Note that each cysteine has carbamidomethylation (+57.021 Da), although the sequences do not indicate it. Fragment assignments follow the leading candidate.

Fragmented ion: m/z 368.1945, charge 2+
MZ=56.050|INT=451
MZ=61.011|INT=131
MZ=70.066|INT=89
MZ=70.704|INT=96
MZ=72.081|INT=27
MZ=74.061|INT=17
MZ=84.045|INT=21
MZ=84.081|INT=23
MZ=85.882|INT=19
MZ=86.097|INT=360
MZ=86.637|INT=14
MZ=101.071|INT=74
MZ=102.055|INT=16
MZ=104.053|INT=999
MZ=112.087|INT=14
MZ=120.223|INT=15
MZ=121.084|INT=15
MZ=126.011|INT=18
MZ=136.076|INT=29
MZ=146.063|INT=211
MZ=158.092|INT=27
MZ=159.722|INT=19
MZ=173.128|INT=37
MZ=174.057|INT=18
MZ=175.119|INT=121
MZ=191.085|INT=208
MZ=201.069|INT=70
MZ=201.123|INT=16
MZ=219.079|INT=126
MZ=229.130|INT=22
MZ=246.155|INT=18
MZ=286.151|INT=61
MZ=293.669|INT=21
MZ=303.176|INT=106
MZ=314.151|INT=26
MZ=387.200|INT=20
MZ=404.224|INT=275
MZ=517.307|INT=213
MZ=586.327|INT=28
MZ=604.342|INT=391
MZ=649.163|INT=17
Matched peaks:
ion	m/z
imm(T)	74.061
imm(L/I)	86.097
imm(M)	104.053
imm(R-NH3)	112.087
y1-NH3	158.092
internal SL-CO	173.128
y1	175.119
a2	191.085
b2-H2O	201.069
internal SL	201.123
b2	219.079
y2-NH3	229.130
y2	246.155
y3-NH3	286.151
y6-H2O(2+)	293.669
y3	303.176
b3-H2O	314.151
y4-NH3	387.200
y4	404.224
y5	517.307
y6-H2O	586.327
y6	604.342
Ranked matches:
  MSLTGAR (secure, 99%)
Elemental formula: C29H54N10O10S; Theoretical neutral mass: 734.3745 Da; Error: -0.1 ppm; Bond coverage: 6 of 6; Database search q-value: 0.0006; Order not fixed by the main ion series: none

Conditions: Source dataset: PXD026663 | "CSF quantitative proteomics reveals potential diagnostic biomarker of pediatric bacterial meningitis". Taxon: Homo sapiens. The sample: material: cerebrospinal fluid. Digestion of the proteins employed trypsin. Tandem mass spectra were obtained on Q Exactive. Peaks come from MaxQuant's processed lists, in which most multiply charged fragments are given as 1+.